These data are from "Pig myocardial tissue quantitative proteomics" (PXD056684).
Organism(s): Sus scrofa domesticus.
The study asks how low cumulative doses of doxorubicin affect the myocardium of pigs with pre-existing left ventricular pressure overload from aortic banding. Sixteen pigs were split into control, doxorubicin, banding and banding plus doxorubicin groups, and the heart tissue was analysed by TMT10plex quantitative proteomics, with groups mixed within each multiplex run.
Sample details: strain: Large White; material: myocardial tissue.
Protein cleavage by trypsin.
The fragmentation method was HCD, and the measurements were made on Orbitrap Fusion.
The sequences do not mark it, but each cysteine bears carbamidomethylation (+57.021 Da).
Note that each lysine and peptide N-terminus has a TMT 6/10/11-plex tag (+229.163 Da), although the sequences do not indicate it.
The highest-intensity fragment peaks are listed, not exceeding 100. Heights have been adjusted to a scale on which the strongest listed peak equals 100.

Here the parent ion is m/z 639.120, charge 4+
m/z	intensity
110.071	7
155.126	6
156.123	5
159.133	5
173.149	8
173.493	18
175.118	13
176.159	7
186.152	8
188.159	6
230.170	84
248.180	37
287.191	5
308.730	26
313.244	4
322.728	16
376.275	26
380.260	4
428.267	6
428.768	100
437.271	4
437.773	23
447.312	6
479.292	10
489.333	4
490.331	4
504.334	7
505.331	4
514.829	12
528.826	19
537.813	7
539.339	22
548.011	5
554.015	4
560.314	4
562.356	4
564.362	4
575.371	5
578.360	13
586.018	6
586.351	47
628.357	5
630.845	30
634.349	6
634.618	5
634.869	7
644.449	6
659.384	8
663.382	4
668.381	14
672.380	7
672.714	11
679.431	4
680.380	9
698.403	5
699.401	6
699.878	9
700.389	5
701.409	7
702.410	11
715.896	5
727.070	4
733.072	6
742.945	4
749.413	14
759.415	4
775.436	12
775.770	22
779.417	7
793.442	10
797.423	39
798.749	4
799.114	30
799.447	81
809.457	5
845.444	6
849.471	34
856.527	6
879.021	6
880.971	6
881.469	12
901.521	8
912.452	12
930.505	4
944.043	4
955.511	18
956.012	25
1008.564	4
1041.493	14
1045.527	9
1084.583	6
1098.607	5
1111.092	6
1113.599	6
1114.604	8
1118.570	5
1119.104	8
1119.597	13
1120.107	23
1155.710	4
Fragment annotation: 230.170: intact tag | 287.191: b1+ | 322.728: b2++ | 376.275: y1+ | 428.768: b4++ | 479.292: b5++ | 528.826: b6++ | 539.339: y2+ | 548.011: b9+++ | 578.360: b7++ | 586.351: b10+++ | 634.618: precursor-H2O++++ | 634.869: precursor-NH3++++ | 644.449: b2+ | 668.381: y3+ | 672.380: b12+++ | 672.714: b12+++ isotope | 699.878: y7++ | 749.413: y8++ | 779.417: y4-H2O+ | 797.423: y4+ | 849.471: y10++ | 856.527: b4+ | 879.021: b10++ | 912.452: y5+ | 955.511: y12++ | 956.012: y12++ isotope | 1041.493: y6+ | 1155.710: b7+
Ranked matches:
* GKPDTVVKEDEEYK: 0.99
PTMs: only the fixed ones
Theoretical neutral mass: 2552.4509 Da
Matched intensity: 46%
Backbone bonds with an ion: 12 of 13
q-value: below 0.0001
Protein: Acetyl-CoA acetyltransferase, mitochondrial (ACAT1, A0A4X1UYA3)
Position in protein: 291-304
Species: Sus scrofa
Neutral mass: 2552.451 Da
Stretches of unproven order: P3-D4